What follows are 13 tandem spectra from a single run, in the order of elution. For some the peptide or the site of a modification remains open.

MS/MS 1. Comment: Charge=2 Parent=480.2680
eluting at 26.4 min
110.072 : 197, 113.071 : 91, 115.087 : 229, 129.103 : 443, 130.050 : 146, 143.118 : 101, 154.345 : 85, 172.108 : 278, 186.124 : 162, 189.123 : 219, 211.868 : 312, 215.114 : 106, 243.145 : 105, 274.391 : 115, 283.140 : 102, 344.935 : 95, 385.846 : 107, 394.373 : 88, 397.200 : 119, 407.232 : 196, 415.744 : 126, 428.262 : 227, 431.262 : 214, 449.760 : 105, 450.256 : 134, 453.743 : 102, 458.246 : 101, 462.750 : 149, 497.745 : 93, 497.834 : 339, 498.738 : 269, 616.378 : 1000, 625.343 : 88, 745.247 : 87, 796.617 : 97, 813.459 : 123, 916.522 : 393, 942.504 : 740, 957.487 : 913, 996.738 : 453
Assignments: 616.378 y7+ | 813.459 b10+ | 407.232 b10++ | 115.087 a2+ | 172.108 a3+
Sequence: AAGSGKKAAAGA
Confidence: 40%

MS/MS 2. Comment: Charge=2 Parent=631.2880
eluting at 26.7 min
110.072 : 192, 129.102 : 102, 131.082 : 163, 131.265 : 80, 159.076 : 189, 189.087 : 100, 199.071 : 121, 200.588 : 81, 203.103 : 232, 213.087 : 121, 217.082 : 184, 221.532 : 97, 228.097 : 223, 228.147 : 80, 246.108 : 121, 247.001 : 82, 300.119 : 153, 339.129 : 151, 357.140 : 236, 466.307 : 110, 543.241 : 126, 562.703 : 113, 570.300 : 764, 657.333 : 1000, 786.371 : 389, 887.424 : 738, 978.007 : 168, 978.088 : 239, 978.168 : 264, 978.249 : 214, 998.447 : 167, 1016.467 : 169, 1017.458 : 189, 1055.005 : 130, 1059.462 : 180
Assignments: 203.103 y2+ | 570.300 y5+ | 657.333 y6+ | 786.371 y7+ | 887.424 y8+ | 1016.467 y9+ | 159.076 b2+ | 246.108 b3+ | 1059.462 b10+ | 300.119 y3-NH3+ | 998.447 y9-H2O+ | 543.241 y10-H2O++ | 228.097 b3-H2O+ | 357.140 b4-H2O+ | 131.082 a2+ | 189.087 int(SE-CO) | 199.071 int(SE-H2O) | 217.082 int(SE)
Sequence: TGSETESPRNPS
Confidence: 99%
Formula: C49H80N16O23
Matched intensity: 69%
Bonds covered: 7 of 11
Taxon: Homo sapiens
Residues whose order the peaks leave open: T1-G2, P8-N10, P11-S12

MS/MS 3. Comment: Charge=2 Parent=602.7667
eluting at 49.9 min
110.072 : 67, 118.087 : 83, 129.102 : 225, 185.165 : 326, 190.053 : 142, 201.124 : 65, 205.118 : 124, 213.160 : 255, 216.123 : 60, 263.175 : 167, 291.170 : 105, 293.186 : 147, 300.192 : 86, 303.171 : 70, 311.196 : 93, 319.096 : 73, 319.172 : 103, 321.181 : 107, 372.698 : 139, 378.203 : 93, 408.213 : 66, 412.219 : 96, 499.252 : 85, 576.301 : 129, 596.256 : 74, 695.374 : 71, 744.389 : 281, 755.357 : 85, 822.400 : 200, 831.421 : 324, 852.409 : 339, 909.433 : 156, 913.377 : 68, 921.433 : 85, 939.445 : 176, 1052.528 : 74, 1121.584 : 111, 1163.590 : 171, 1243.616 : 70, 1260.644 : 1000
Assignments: 118.087 y1+ | 205.118 y2+ | 596.256 b6+ | 913.377 b9+ | 110.072 H immonium
Sequence: GSAGHWTSESSV
Confidence: 90%
Formula: C50H73N15O20
Matched intensity: 7%
Bonds covered: 4 of 11
Taxon: Homo sapiens
Residues whose order the peaks leave open: G1-W6, T7-E9

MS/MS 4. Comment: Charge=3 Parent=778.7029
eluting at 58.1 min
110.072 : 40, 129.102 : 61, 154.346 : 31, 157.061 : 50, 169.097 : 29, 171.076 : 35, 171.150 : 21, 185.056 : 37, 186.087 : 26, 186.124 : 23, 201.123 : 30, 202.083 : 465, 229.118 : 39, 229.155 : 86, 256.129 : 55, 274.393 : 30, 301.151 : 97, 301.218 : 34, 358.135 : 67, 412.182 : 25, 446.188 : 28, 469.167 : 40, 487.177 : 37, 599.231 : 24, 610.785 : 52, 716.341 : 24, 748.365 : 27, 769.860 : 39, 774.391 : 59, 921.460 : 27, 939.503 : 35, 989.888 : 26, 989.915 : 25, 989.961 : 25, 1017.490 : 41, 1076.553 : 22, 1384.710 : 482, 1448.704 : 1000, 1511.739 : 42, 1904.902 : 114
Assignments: 229.155 y2+ | 939.503 y8+ | 1076.553 y9+ | 1448.704 y12+ | 774.391 y13++ | 1904.902 y17+ | 202.083 b2+ | 301.151 b3+ | 1384.710 y12-CH4SO+ | 716.341 y12-NH3++ | 185.056 b2-NH3+ | 412.182 b4-H2O+ | 186.087 int(NA) | 201.123 int(VE-CO) | 229.118 int(VE) | 358.135 int(GDNA) | 110.072 H immonium
Sequence: SNVEGDNAVPM[Oxidation]QHNNRPTQPL
Confidence: 90%
Formula: C95H152N32O35S
Matched intensity: 77%
Bonds covered: 8 of 20
Taxon: Homo sapiens
Residues whose order the peaks leave open: S1-N2, G5-A8, P10-Q12, N14-Q19, P20-L21

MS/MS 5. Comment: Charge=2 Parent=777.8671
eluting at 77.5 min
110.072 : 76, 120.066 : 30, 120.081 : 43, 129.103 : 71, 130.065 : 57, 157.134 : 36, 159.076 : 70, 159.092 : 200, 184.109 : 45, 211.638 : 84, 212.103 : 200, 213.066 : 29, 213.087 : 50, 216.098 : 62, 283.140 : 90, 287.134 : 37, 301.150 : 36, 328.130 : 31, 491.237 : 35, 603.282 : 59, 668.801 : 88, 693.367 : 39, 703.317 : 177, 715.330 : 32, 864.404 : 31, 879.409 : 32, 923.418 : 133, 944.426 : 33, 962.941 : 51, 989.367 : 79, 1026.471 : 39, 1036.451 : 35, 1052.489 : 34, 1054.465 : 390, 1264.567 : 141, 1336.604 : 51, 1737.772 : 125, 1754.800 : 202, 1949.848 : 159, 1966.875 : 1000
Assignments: 216.098 b2+ | 287.134 b3+ | 693.367 b7+ | 923.418 b9+ | 1054.465 b10+ | 1336.604 b13+ | 668.801 b13++ | 1036.451 b10-H2O+ | 1026.471 a10+ | 283.140 int(PNA) | 110.072 H immonium
Sequence: TNAVAHVDDMPNALS
Confidence: 90%
Formula: C64H103N19O24S
Matched intensity: 25%
Bonds covered: 6 of 14
Taxon: Homo sapiens
Residues whose order the peaks leave open: T1-N2, V4-V7, P11-A13, L14-S15

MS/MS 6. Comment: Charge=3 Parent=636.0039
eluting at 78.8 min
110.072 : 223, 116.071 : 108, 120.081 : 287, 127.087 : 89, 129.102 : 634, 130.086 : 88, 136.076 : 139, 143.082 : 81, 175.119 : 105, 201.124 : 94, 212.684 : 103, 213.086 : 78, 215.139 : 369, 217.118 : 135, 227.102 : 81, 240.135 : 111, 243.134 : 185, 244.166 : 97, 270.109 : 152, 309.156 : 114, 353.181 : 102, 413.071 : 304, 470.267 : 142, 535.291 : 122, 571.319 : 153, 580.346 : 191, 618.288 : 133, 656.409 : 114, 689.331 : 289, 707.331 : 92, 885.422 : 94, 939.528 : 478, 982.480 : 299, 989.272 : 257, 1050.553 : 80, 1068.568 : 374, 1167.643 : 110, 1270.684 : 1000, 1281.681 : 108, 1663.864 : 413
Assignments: 244.166 y2+ | 656.409 y7+ | 939.528 y10+ | 470.267 y10++ | 1068.568 y11+ | 1167.643 y12+ | 1281.681 y13+ | 1663.864 y17+ | 243.134 b2+ | 129.102 y1-H2O+ | 130.086 y1-NH3+ | 1050.553 y11-H2O+ | 215.139 a2+ | 270.109 int(GPD)
Sequence: IEGPDLNVEGPEGGLKGPK
Confidence: 90%
Formula: C83H136N22O29
Matched intensity: 41%
Bonds covered: 7 of 18
Taxon: Homo sapiens
Residues whose order the peaks leave open: I1-E2, G3-L6, G10-E12, G13-G17, P18-K19

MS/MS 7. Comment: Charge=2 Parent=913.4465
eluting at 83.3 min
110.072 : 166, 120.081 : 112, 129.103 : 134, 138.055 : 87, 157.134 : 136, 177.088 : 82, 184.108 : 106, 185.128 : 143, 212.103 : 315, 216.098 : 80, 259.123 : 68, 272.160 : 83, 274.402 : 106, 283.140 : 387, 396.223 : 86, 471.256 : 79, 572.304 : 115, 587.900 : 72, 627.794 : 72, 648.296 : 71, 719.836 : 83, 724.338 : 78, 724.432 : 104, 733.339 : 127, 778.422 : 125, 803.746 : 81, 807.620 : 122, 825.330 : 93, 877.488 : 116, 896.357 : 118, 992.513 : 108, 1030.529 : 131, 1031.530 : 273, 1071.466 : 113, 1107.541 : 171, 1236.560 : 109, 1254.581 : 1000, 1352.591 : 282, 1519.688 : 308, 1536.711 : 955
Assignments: 177.088 y2+ | 572.304 y6+ | 185.128 b2+ | 471.256 b5+ | 778.422 b8+ | 877.488 b9+ | 992.513 b10+ | 1107.541 b11+ | 1254.581 b12+ | 627.794 b12++ | 733.339 b14++ | 1536.711 b15+ | 272.160 y3-H2O+ | 1236.560 b12-H2O+ | 724.338 b14-H2O++ | 1519.688 b15-NH3+ | 157.134 a2+ | 184.108 int(PN-CO) | 212.103 int(PN) | 216.098 int(TN) | 283.140 int(PNA) | 396.223 int(PNAL) | 110.072 H immonium
Sequence: ALTNAVAHVDDM[Oxidation]PNALSA
Confidence: 99%
Formula: C76H124N22O28S
Matched intensity: 71%
Bonds covered: 10 of 17
Taxon: Homo sapiens
Residues whose order the peaks leave open: A1-L2, T3-A5, V6-H8, P13-N14, S17-A18

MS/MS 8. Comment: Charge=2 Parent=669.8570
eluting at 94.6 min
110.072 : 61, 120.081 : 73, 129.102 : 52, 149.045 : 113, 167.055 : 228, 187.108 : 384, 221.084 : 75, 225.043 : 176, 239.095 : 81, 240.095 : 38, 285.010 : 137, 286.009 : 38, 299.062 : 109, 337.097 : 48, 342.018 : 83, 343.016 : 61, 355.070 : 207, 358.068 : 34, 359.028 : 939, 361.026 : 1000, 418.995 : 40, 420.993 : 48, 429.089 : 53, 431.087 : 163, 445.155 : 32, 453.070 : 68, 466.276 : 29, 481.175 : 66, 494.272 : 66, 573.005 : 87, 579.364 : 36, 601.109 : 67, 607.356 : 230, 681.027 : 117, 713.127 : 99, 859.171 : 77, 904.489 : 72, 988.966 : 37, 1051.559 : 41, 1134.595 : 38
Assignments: 187.108 y2+ | 494.272 b5+ | 607.356 b6+ | 904.489 b9+ | 1051.559 b10+ | 1134.595 b11-H2O+ | 466.276 a5+ | 579.364 a6+ | 110.072 H immonium | 120.081 F immonium
Sequence: TLAAHLPAEFTPA
Confidence: 90%
Formula: C62H95N15O18
Matched intensity: 19%
Bonds covered: 5 of 12
Taxon: Homo sapiens
Residues whose order the peaks leave open: T1-H5, P7-E9, P12-A13

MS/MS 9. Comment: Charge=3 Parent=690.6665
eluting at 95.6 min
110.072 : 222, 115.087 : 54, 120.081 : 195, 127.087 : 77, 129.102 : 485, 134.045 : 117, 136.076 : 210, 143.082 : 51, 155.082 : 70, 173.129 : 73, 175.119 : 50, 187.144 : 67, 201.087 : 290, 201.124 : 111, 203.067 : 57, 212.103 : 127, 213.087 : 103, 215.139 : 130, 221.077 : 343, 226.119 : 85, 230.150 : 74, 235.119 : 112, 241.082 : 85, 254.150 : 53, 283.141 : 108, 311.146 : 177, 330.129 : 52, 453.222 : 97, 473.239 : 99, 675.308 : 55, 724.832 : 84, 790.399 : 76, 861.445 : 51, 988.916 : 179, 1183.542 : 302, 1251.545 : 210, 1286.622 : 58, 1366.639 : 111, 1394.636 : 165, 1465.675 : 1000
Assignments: 134.045 y1+ | 221.077 y2+ | 790.399 y8+ | 215.139 b2+ | 1183.542 b11+ | 1394.636 b13+ | 1465.675 b14+ | 203.067 y2-H2O+ | 724.832 b14-NH3++ | 187.144 a2+ | 1366.639 a13+ | 173.129 int(LS-CO) | 201.124 int(LS) | 212.103 int(PN) | 283.141 int(PNA) | 330.129 int(VDD) | 110.072 H immonium
Sequence: LTNAVAHVDDM[Oxidation]PNALSALSD
Confidence: 90%
Formula: C86H140N24O33S
Matched intensity: 52%
Bonds covered: 7 of 19
Taxon: Homo sapiens
Residues whose order the peaks leave open: L1-T2, N3-M11, L15-L18

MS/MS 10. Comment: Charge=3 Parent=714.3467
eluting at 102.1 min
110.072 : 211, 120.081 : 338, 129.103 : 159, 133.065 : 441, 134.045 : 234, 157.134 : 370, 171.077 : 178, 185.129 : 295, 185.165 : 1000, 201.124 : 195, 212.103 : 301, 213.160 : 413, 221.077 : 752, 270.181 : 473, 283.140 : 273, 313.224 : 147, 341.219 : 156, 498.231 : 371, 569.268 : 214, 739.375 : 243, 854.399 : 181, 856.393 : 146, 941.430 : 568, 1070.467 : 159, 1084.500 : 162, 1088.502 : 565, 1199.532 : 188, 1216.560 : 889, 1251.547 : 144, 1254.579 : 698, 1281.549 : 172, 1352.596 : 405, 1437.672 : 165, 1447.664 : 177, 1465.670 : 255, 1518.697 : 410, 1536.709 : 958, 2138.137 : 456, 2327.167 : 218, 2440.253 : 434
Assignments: 134.045 y1+ | 221.077 y2+ | 185.129 b2+ | 1254.579 b12+ | 1465.670 b14+ | 1536.709 b15+ | 1447.664 b14-H2O+ | 1518.697 b15-H2O+ | 157.134 a2+ | 1437.672 a14+ | 283.140 int(PNA) | 110.072 H immonium
Sequence: ALTNAVAHVDDM[Oxidation]PNALSALSD
Confidence: 90%
Formula: C89H145N25O34S
Matched intensity: 34%
Bonds covered: 6 of 20
Taxon: Homo sapiens
Residues whose order the peaks leave open: A1-L2, T3-M12, P13-N14, L16-L19

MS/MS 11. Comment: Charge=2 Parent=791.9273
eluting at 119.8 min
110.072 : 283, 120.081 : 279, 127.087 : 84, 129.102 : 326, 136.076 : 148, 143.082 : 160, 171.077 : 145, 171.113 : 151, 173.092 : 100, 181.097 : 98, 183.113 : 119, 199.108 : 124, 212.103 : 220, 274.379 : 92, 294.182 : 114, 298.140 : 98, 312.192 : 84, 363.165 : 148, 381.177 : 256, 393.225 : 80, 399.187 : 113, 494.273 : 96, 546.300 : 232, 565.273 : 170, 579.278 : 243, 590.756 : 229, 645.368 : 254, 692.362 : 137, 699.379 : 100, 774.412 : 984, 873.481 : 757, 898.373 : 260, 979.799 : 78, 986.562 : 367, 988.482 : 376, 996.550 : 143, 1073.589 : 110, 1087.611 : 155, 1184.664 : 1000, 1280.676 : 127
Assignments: 546.300 y5+ | 645.368 y6+ | 774.412 y7+ | 873.481 y8+ | 986.562 y9+ | 1087.611 y10+ | 1184.664 y11+ | 298.140 b3+ | 399.187 b4+ | 1280.676 b12+ | 171.113 y2-H2O+ | 381.177 b4-H2O+ | 579.278 b6-H2O+ | 692.362 b7-H2O+ | 183.113 a2+ | 181.097 int(TP-H2O) | 199.108 int(TP) | 294.182 int(PTL-H2O) | 312.192 int(PTL)
Sequence: [Gln->pyro-Glu]-QVSTPTLVEVSRNLG
Confidence: 99%
Formula: C68H115N19O24
Matched intensity: 60%
Bonds covered: 9 of 14
Taxon: Homo sapiens
Residues whose order the peaks leave open: Q1-S3, S11-R12, N13-G15

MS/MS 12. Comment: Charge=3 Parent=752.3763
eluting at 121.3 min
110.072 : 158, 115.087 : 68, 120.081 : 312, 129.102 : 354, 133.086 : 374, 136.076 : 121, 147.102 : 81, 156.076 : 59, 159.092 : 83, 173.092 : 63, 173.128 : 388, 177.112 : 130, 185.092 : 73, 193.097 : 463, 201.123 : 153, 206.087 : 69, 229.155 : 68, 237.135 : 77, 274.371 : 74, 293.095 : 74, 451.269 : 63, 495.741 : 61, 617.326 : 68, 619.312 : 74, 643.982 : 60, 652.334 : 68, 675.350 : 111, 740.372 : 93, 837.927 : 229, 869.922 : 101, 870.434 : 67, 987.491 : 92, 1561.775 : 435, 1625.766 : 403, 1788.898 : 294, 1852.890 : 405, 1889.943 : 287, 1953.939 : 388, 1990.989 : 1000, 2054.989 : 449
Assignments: 675.350 y12++ | 1625.766 y14+ | 869.922 y15++ | 1953.939 y17+ | 2054.989 y18+ | 201.123 b2+ | 1852.890 b17+ | 1561.775 y14-CH4SO+ | 837.927 y15-CH4SO++ | 1788.898 y16-CH4SO+ | 1889.943 y17-CH4SO+ | 1990.989 y18-CH4SO+ | 173.128 a2+ | 120.081 F immonium
Sequence: SLTTNIM[Oxidation]EILRGDFSSANNR
Confidence: 90%
Formula: C93H155N29O34S
Matched intensity: 62%
Bonds covered: 6 of 19
Taxon: Homo sapiens
Residues whose order the peaks leave open: S1-L2, T4-N5, M7-E8, I9-A17, N18-R20

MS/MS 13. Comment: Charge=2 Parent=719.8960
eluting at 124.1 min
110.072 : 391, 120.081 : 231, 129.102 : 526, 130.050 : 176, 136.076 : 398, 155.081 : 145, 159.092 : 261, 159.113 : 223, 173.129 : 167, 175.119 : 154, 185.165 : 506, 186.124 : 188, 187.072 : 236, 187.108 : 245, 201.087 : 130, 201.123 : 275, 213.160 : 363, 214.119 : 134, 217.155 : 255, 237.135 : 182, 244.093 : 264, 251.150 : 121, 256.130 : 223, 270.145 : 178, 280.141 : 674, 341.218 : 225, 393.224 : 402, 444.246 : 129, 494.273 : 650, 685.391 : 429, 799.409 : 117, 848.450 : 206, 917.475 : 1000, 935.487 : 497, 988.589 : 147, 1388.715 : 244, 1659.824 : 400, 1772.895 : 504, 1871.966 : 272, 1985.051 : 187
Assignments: 217.155 y2+ | 213.160 b2+ | 341.218 b3+ | 685.391 b7+ | 848.450 b8+ | 935.487 b9+ | 917.475 b9-H2O+ | 185.165 a2+ | 136.076 Y immonium
Sequence: VLQSSGLYSLSSVV
Confidence: 90%
Formula: C64H107N15O22
Matched intensity: 32%
Bonds covered: 6 of 13
Residues whose order the peaks leave open: V1-L2, S4-L7, L10-S12

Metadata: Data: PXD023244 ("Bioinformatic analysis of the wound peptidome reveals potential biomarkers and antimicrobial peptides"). Material from Homo sapiens was analysed. The study characterizes the low molecular weight peptidome of human wound fluids (sterile acute drainage fluid after mastectomy, and dressing fluid from non-infected and infected facial skin graft wounds) to find biomarkers and antimicrobial peptides. Protease: none.